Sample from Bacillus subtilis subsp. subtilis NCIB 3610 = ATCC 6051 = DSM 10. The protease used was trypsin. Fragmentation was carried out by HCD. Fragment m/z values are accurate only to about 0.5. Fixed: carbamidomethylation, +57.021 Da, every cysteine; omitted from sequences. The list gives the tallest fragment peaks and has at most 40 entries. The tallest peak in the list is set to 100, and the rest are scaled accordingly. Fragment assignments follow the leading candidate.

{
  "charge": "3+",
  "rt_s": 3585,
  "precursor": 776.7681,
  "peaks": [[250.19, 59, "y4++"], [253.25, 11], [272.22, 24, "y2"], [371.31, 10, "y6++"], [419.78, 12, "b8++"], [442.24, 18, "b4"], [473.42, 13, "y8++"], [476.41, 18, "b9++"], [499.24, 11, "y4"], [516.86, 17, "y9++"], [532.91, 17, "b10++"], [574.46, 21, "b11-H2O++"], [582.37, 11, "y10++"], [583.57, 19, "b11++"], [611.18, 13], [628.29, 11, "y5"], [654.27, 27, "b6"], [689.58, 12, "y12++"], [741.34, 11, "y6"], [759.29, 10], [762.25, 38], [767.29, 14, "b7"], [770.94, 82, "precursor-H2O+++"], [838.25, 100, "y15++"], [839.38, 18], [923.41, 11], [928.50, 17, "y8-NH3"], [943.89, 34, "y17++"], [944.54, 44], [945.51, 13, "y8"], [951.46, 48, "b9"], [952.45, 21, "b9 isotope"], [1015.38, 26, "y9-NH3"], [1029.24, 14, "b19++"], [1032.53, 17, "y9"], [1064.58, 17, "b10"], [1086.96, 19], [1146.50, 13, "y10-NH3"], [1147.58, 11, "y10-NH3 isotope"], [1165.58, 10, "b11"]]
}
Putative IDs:
1. ATLRPDLAILTMSGFLEARPR - high
Molecular formula: C103H174N30O29S
Precursor mass error: +1.8 ppm
Explained intensity: 82%
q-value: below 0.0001
From protein: Transcriptional repressor CcpN (ccpN, O34994)
Residues: 37-57
Neutral mass: 2327.282 Da